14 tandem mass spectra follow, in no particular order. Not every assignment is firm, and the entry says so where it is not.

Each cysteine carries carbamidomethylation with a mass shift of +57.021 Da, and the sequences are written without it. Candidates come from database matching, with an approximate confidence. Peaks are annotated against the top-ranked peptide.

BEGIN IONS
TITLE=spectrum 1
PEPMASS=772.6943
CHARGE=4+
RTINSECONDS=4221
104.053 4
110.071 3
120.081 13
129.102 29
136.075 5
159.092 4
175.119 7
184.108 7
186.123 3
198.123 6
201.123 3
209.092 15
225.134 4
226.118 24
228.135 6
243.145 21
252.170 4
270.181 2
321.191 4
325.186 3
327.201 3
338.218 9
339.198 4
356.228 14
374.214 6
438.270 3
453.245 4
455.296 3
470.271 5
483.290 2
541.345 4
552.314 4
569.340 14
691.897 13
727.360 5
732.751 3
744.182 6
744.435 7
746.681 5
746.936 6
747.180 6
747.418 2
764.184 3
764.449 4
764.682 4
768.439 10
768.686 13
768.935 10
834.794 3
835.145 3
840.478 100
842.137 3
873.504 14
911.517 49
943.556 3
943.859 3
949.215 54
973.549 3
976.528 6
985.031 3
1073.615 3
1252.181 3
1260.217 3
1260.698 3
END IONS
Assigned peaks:
- y_22(3+), 840.48
- y_25(3+), 949.22
- y_24(3+), 911.52
- b_2-NH3, 226.12
- b_2, 243.15
- b_3, 356.23
- y_23(3+), 873.50
- b_5, 569.34
- imm. F, 120.08
- precursor-NH3(4+) iso1, 768.69
- y_12(2+), 691.90
- precursor-NH3(4+) iso2, 768.94
- precursor-NH3(4+), 768.44
- b_3-H2O, 338.22
- y_1, 175.12
- y_26(4+) iso1, 744.44
- int LN, 228.14
- y_26(4+), 744.18
- y_3, 374.21
- y_17-NH3(2+), 976.53
- b_4, 470.27
- b_5-NH3, 552.31
- b_4-NH3, 453.25
- b_2-H2O, 225.13
- b_3-NH3, 339.20
- a_5, 541.35
- b_6-NH3(2+), 325.19
- y_22(2+), 1260.22
- y_8, 973.55
- y_17(2+), 985.03
- int LNV, 327.20
- int KLNV, 455.30
- int PQVL, 438.27
- y_13-H2O(2+), 747.42
Candidate: NKLNVPQVLLPFGREPGRVPFLLEAQR (90%)
Mods: none; Molecular formula: C142H231N41O36; Mass error: -0.8 ppm; Share of listed intensity explained: 75%; Measured neutral mass: 3086.748 Da

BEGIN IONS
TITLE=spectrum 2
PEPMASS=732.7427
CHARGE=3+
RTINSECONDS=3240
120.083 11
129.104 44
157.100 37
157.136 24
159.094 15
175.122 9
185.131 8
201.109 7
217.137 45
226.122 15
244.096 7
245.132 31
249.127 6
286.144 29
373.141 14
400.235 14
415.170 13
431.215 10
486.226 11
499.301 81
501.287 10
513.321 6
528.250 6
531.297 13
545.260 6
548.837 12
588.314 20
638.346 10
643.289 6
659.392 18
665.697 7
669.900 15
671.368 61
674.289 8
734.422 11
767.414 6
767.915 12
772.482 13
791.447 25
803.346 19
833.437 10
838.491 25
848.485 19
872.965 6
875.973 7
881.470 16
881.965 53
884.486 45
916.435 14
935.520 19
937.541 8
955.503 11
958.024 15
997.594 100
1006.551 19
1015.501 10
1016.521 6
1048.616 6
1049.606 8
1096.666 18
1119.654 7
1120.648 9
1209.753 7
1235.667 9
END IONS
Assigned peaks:
- y_9, 997.59
- y_9(2+), 499.30
- y_17(3+), 671.37
- y_15(2+), 884.49
- y_14(2+), 791.45
- a_2, 157.14
- y_17(2+), 1006.55
- y_10, 1096.67
- imm. W, 159.09
- y_16(2+), 958.02
- y_12(2+), 669.90
- y_10(2+), 548.84
- y_13(2+), 734.42
- imm. F, 120.08
- int PFWNE, 674.29
- b_2, 185.13
- y_15-NH3(2+), 875.97
- y_11, 1209.75
- y_5-NH3, 513.32
Candidate: ALPFWNEEIVPQ(deam)IKAGKRV (90%)
Mods: deamidation on Q12; Molecular formula: C103H162N26O27; Mass error: -1.8 ppm; Share of listed intensity explained: 42%; Measured neutral mass: 2195.206 Da

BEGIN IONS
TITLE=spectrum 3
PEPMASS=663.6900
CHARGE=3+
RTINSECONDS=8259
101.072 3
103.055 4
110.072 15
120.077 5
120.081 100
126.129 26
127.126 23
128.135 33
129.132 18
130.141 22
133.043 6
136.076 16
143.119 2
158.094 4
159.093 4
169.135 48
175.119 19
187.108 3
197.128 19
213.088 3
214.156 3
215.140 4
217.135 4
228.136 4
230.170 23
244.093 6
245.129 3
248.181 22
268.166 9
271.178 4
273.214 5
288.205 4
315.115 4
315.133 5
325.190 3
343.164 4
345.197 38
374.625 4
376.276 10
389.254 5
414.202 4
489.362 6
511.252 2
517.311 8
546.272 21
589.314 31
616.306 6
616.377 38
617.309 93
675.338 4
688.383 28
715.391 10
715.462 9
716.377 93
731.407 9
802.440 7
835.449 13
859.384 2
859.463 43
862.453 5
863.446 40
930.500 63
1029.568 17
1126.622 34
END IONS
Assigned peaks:
- imm. F, 120.08
- b_7 iso1, 617.31
- y_9, 930.50
- y_8, 859.46
- y_5, 616.38
- y_11, 1126.62
- y_1, 175.12
- y_10, 1029.57
- int PVA, 268.17
- y_6, 731.41
- y_4, 517.31
- y_7, 802.44
- int GAD, 244.09
- b_7, 616.31
- y_3, 389.25
- b_9, 862.45
- int AGAD, 315.13
- int GAV, 228.14
- y_1-NH3, 158.09
- y_2, 288.21
- int ADVQ, 414.20
- y_2-NH3, 271.18
- int DVQ, 343.16
- int PVAG, 325.19
- imm. Q, 101.07
- int PVAGAD, 511.25
Candidate: TKNGSGAVFPVAGADVQTLR picked at isotope +1 (90%)
Mods: none; Molecular formula: C86H142N26O28; Share of listed intensity explained: 44%; Measured neutral mass: 1988.048 Da (M+1 peak)

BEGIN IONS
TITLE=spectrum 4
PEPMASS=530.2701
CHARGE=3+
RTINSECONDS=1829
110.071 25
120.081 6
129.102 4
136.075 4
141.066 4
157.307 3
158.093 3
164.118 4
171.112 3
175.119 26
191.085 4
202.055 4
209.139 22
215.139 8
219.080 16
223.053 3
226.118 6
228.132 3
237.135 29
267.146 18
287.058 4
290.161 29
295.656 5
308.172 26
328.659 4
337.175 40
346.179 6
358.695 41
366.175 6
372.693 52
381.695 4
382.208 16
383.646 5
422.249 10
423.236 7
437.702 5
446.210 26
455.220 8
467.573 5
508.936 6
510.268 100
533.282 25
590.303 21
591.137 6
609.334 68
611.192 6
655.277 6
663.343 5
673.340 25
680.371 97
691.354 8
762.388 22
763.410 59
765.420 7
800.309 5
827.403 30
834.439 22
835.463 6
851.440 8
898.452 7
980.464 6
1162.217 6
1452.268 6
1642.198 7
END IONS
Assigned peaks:
- y_4, 510.27
- y_6, 680.37
- y_5, 609.33
- y_7-CH4SO, 763.41
- b_8-H2O(2+), 372.69
- b_7-H2O(2+), 337.18
- y_7, 827.40
- b_3-H2O, 290.16
- b_2, 237.14
- b_9-H2O(2+), 446.21
- b_3, 308.17
- y_1, 175.12
- imm. H, 110.07
- b_7-H2O, 673.34
- b_5, 533.28
- a_2, 209.14
- b_8, 762.39
- b_6, 590.30
- b_5(2+), 267.15
- int AM(ox), 219.08
- b_9(2+), 455.22
- b_7, 691.35
- y_3, 423.24
- y_8, 898.45
- imm. F, 120.08
- precursor-CH4SO(3+), 508.94
- b_10, 980.46
- b_7(2+), 346.18
- int PQ, 226.12
- y_6-NH3, 663.34
- b_6(2+), 295.66
- b_8(2+), 381.70
- int AM(ox)-CO, 191.09
- y_1-NH3, 158.09
- int VA, 171.11
Candidate: HVAPQGTAM(ox)AVSTFR (99%)
Mods: oxidation on M9; Molecular formula: C68H109N21O21S; Mass error: +3.6 ppm; Share of listed intensity explained: 79%; Measured neutral mass: 1587.788 Da

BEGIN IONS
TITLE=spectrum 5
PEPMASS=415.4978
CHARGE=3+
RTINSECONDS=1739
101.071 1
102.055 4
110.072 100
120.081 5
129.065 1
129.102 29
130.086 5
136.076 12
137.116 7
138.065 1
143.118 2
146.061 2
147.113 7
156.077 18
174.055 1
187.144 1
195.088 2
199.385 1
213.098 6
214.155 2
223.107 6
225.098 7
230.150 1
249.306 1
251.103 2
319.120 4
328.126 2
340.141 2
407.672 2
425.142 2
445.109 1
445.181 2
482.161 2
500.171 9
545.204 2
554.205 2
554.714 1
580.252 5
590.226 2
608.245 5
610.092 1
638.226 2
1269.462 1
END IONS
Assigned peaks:
- imm. H, 110.07
- y_1, 156.08
- imm. Y, 136.08
- y_5, 500.17
- b_2, 225.10
- int SY-CO, 223.11
- y_2, 213.10
- a_5, 580.25
- b_5, 608.25
- y_6(2+), 319.12
- y_10(2+), 554.21
- y_5-H2O, 482.16
- y_3, 328.13
- int SY, 251.10
- y_2-H2O, 195.09
- b_10(2+), 545.20
- y_4-H2O, 425.14
- b_4, 445.18
- y_1-H2O, 138.07
Candidate: HSYGYHGDDGH (99%)
Mods: none; Molecular formula: C53H65N17O19; Mass error: +5.9 ppm; Share of listed intensity explained: 69%; Measured neutral mass: 1243.472 Da

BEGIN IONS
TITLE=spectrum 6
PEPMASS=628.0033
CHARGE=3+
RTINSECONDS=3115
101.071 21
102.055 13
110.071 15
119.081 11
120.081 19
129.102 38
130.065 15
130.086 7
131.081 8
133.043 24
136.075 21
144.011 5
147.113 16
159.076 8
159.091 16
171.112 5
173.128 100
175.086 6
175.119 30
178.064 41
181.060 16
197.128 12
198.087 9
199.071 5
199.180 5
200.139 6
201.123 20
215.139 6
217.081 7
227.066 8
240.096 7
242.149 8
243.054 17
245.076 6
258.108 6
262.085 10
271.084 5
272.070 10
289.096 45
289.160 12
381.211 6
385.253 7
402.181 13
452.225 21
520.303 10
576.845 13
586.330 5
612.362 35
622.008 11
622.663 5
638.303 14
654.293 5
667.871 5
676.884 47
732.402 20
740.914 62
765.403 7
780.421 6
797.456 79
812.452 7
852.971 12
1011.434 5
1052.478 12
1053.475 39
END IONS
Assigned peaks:
- y_13(2+), 797.46
- y_12(2+), 740.91
- y_11(2+), 676.88
- b_2, 289.10
- y_10(2+), 612.36
- y_1, 175.12
- a_1, 133.04
- imm. Q, 101.07
- y_12-NH3(2+), 732.40
- b_3, 402.18
- y_9(2+), 576.85
- imm. E, 102.06
- y_14-NH3(2+), 852.97
- b_2-NH3, 272.07
- y_8(2+), 520.30
- y_3, 385.25
- b_2-H2O, 271.08
Candidate: CQLQEALLQQERPIR (99%)
Mods: only the fixed ones; Molecular formula: C79H136N26O25S; Mass error: -0.5 ppm; Share of listed intensity explained: 41%; Measured neutral mass: 1880.988 Da

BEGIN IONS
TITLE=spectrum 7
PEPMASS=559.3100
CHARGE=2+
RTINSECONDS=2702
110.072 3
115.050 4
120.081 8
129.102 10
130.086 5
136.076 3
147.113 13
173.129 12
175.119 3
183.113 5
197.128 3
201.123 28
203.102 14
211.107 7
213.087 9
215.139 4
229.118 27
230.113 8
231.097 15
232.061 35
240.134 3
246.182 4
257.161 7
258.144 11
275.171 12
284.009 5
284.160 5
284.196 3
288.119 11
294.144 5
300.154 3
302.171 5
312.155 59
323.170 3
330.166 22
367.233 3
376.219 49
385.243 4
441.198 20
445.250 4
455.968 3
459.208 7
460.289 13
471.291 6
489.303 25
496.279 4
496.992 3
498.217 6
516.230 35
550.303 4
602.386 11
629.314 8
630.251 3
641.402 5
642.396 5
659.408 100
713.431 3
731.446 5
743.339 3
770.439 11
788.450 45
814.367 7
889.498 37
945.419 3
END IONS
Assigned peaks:
- y_6, 659.41
- b_3-H2O, 312.16
- y_3, 376.22
- y_7, 788.45
- y_8, 889.50
- b_5, 516.23
- a_2, 201.12
- b_2, 229.12
- y_4, 489.30
- b_3, 330.17
- b_4-H2O, 441.20
- int TE, 231.10
- int TE-CO, 203.10
- y_1, 147.11
- y_2, 275.17
- y_2-NH3, 258.14
- y_5, 602.39
- y_7-H2O, 770.44
- int TEG, 288.12
- y_1-H2O, 129.10
- int TE-H2O, 213.09
- int TQ, 230.11
- b_6, 629.31
- b_2-H2O, 211.11
- y_2-H2O, 257.16
- b_4, 459.21
- b_5-H2O, 498.22
- y_4-H2O, 471.29
- y_6-H2O, 641.40
- y_1-NH3, 130.09
- a_3, 302.17
- precursor-H2O(2+), 550.30
- int IT, 215.14
- y_8(2+), 445.25
- int GLLT, 385.24
- int IT-H2O, 197.13
- int EGL, 300.15
- int GLL, 284.20
Candidate: N(deam)ITEGLLTQK (99%)
Mods: deamidation on N1; Molecular formula: C48H84N12O18; Mass error: +2.5 ppm; Share of listed intensity explained: 81%; Measured neutral mass: 1116.605 Da

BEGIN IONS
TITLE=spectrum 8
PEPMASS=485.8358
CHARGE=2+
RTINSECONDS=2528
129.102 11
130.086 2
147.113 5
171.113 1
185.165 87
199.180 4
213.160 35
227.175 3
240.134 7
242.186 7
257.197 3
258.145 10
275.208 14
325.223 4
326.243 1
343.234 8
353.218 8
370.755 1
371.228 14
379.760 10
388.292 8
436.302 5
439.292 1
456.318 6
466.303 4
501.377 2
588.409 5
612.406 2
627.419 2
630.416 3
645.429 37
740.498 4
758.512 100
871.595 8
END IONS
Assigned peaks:
- y_7, 758.51
- a_2, 185.17
- y_6, 645.43
- b_2, 213.16
- y_2, 275.21
- int ILGS, 371.23
- y_1-H2O, 129.10
- y_7(2+), 379.76
- int LGS, 258.15
- y_8, 871.60
- y_3, 388.29
- int LGS-H2O, 240.13
- int IK, 242.19
- y_8(2+), 436.30
- y_5, 588.41
- y_1, 147.11
- y_7-H2O, 740.50
- int IL-CO, 199.18
- int IL, 227.18
- y_2-H2O, 257.20
- y_6-H2O, 627.42
- y_1-NH3, 130.09
- y_4, 501.38
- int LG, 171.11
- y_7-H2O(2+), 370.76
- b_3, 326.24
Candidate: VILGSIIKK (99%)
Mods: none; Molecular formula: C46H87N11O11; Mass error: -1.7 ppm; Share of listed intensity explained: 91%; Measured neutral mass: 969.657 Da

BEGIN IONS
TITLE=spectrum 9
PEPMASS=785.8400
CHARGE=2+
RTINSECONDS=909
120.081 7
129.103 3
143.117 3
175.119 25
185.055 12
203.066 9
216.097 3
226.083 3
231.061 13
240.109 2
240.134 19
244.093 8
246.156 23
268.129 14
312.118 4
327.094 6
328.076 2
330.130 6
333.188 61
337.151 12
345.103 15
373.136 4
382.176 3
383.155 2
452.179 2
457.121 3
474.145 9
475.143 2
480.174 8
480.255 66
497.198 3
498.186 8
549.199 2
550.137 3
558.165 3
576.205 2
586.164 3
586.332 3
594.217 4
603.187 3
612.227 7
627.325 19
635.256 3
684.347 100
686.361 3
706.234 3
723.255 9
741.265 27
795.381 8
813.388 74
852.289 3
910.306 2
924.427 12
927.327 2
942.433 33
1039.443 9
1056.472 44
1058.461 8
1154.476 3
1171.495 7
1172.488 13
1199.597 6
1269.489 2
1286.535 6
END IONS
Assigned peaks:
- y_6, 684.35
- y_7, 813.39
- y_4, 480.26
- y_3, 333.19
- y_9, 1056.47
- y_8, 942.43
- b_7-NH3, 741.27
- y_1, 175.12
- y_2, 246.16
- y_5, 627.33
- int N(deam)DN, 345.10
- b_3-NH3, 268.13
- int N(deam)D, 231.06
- y_8-H2O, 924.43
- y_9-NH3, 1039.44
- int N(deam)DNE, 474.15
- int N(deam)D-CO, 203.07
- int NE, 244.09
- y_7-H2O, 795.38
- b_5-NH3, 498.19
- imm. F, 120.08
- b_6-NH3, 612.23
- y_10, 1171.50
- int VN(deam)D, 330.13
- y_11, 1286.54
- int NEE, 373.14
- y_10-NH3, 1154.48
- b_5-H2O, 497.20
- y_11-NH3(2+), 635.26
- int NE-CO, 216.10
- int NE-H2O, 226.08
- int FFS, 382.18
- b_4-NH3, 383.16
- y_11-NH3, 1269.49
- b_9-NH3, 927.33
Candidate: QGVN(deam)DNEEGFFSAR (99%)
Mods: deamidation on N4; Molecular formula: C66H95N19O26; Mass error: -2.6 ppm; Share of listed intensity explained: 81%; Measured neutral mass: 1569.665 Da

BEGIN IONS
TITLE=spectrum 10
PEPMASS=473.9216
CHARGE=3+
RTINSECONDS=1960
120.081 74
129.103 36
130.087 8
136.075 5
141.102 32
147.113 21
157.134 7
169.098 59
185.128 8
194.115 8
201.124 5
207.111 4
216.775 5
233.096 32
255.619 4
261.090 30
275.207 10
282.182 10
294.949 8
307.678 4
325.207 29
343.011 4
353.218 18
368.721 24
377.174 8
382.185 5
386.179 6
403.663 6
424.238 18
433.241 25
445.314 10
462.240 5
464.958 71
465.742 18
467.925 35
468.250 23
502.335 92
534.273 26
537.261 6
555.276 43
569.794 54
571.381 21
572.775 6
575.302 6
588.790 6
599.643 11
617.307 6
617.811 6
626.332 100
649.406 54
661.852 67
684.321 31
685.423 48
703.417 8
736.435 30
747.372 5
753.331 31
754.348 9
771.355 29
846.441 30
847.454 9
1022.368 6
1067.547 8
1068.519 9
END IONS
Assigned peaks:
- y_12(2+), 626.33
- y_5, 502.34
- imm. F, 120.08
- y_13(2+), 661.85
- b_2, 169.10
- y_6, 649.41
- y_11(2+), 569.79
- b_6, 555.28
- y_1-H2O, 129.10
- precursor-H2O(3+), 467.93
- a_2, 141.10
- b_7, 684.32
- b_8-H2O, 753.33
- y_7, 736.44
- b_8, 771.36
- y_6(2+), 325.21
- y_10(2+), 534.27
- y_8(2+), 433.24
- y_7(2+), 368.72
- precursor-NH3(3+), 468.25
- y_1, 147.11
- b_4, 353.22
- y_8-H2O(2+), 424.24
- y_2, 275.21
- y_4, 445.31
- b_3, 282.18
- y_8-H2O, 847.45
- int AI, 185.13
- y_1-NH3, 130.09
- y_10, 1067.55
- int AI-CO, 157.13
- y_12-NH3(2+), 617.81
- b_6-H2O, 537.26
Candidate: PAIASDESFGAVKK (99%)
Mods: none; Molecular formula: C63H102N16O21; Mass error: +1.7 ppm; Share of listed intensity explained: 72%; Measured neutral mass: 1418.743 Da

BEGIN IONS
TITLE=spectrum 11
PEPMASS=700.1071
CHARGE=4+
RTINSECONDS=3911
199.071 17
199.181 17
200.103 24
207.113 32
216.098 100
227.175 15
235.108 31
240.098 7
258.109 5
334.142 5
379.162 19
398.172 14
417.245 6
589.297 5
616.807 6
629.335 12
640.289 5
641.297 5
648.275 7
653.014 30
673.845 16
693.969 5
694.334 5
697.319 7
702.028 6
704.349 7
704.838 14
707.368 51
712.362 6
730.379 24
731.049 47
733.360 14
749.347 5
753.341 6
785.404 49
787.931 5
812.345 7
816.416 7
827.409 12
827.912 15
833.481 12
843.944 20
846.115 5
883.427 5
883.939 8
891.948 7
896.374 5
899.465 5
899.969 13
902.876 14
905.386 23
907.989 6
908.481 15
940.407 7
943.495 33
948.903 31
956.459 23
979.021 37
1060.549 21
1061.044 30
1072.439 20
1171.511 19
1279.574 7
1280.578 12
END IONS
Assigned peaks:
- y_19(3+), 707.37
- y_21(3+), 785.40
- y_20(3+), 731.05
- y_18(2+), 979.02
- y_17(2+), 943.50
- y_19(2+) iso1, 1061.04
- y_18(3+), 653.01
- y_13(2+), 730.38
- y_19(2+), 1060.55
- y_15(2+), 843.94
- y_12(2+), 673.85
- int YAY, 398.17
- y_17(3+), 629.34
- y_16(2+), 907.99
- y_16-NH3(2+), 899.47
- b_5-H2O, 589.30
Candidate: VKSQ(deam)YAYAAQNLLSHHDSHSSVILK (45%); VKSQYAYAAQNLLSHHDSHSSVILK picked at isotope +1 (45%)
The extra dalton could be deamidation or an isotope peak.
Measured neutral mass: 2796.399 Da

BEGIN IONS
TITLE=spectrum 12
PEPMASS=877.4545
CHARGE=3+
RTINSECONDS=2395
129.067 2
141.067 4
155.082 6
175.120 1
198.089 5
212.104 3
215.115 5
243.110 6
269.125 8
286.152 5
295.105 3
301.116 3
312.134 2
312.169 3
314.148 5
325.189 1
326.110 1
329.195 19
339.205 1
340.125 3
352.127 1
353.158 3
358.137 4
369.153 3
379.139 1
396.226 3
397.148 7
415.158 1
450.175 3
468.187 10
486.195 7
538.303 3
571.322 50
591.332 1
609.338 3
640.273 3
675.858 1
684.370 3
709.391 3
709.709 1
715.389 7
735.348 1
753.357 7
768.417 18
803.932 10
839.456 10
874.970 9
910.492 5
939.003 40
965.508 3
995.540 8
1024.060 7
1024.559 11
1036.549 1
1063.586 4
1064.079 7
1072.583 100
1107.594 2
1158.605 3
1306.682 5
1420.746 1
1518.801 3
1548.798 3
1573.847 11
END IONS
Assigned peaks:
- b_7-H2O, 468.19
- b_10, 753.36
- b_7, 486.20
- b_4, 243.11
- b_5, 314.15
- a_5, 286.15
- a_4, 215.12
- b_6-H2O, 353.16
- b_9, 640.27
- b_2, 129.07
- b_10-H2O, 735.35
Candidate: AGGGAGDPGLGAAAAPAPETREHLFKVL (90%)
Mods: none; Molecular formula: C116H184N34O36; Mass error: -7.4 ppm; Share of listed intensity explained: 12%; Measured neutral mass: 2629.342 Da

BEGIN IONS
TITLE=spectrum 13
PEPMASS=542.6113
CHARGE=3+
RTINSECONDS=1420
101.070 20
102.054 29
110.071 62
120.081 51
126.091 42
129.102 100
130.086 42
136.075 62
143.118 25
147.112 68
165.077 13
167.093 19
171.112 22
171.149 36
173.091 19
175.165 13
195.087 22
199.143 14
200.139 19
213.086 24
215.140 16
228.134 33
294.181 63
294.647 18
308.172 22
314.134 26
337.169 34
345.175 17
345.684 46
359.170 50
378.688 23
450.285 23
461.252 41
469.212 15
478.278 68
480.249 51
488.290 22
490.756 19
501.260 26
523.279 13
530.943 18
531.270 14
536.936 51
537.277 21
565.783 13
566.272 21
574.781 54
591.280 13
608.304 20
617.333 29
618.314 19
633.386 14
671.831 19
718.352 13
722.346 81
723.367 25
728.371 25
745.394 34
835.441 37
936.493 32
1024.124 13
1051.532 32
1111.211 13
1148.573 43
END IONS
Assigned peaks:
- y_1-H2O, 129.10
- y_6, 722.35
- y_1, 147.11
- b_4, 478.28
- y_2, 294.18
- imm. H, 110.07
- y_10(2+), 574.78
- precursor-NH3(3+), 536.94
- imm. F, 120.08
- y_4, 480.25
- b_6(2+), 345.68
- y_10, 1148.57
- y_1-NH3, 130.09
- b_4-NH3, 461.25
- y_7, 835.44
- b_6-NH3(2+), 337.17
- int LN, 228.13
- y_8, 936.49
- imm. E, 102.05
- b_9-NH3(2+), 501.26
- int PDT, 314.13
- y_13(2+), 728.37
- a_1, 143.12
- int PD, 213.09
- a_4, 450.29
- int LGH, 308.17
- int GH, 195.09
- b_1, 171.11
- y_10-NH3(2+), 566.27
- y_5, 608.30
- imm. Q, 101.07
- int GH-CO, 167.09
- y_12(2+), 671.83
- int LN-CO, 200.14
- int TL, 215.14
- y_5-NH3, 591.28
- y_10-H2O(2+), 565.78
Candidate: (ac)-KLGHPDTLNQGEFK (99%)
Mods: acetylation on the N-terminus; Molecular formula: C72H112N20O23; Mass error: -5.4 ppm; Share of listed intensity explained: 69%; Measured neutral mass: 1624.812 Da

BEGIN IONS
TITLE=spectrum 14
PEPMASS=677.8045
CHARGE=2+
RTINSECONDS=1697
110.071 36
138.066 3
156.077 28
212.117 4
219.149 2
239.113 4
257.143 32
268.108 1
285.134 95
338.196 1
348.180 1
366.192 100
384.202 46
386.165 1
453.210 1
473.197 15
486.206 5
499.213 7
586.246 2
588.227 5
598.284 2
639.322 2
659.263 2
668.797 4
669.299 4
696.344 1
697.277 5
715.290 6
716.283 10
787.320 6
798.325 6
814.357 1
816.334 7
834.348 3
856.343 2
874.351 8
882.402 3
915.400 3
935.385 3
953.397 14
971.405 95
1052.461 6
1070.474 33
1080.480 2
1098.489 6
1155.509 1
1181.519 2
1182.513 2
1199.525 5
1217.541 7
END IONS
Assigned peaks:
- b_3-H2O, 366.19
- y_10, 971.41
- b_2, 285.13
- b_3, 384.20
- imm. H, 110.07
- y_11, 1070.47
- a_2, 257.14
- y_1, 156.08
- y_4, 473.20
- y_10-H2O, 953.40
- y_7, 716.28
- y_9, 874.35
- y_12, 1217.54
- int PSAGAD, 499.21
- y_8, 787.32
- y_11-H2O, 1052.46
- b_11, 1098.49
- y_10(2+), 486.21
- y_5, 588.23
- b_12, 1199.53
- precursor-H2O(2+) iso1, 669.30
- precursor-H2O(2+), 668.80
- y_2-H2O, 239.11
- b_9, 882.40
- y_1-H2O, 138.07
- b_12-H2O iso1, 1182.51
- b_6, 639.32
- b_12-H2O, 1181.52
- y_9-H2O, 856.34
- y_6, 659.26
- b_11-H2O, 1080.48
- y_3, 386.17
- b_7, 696.34
Candidate: HFVPSAGADSETH (99%)
Mods: none; Molecular formula: C58H83N17O21; Mass error: -0.4 ppm; Share of listed intensity explained: 92%; Measured neutral mass: 1353.594 Da

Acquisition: Derived from Homo sapiens. The experiment used HCD for fragmentation.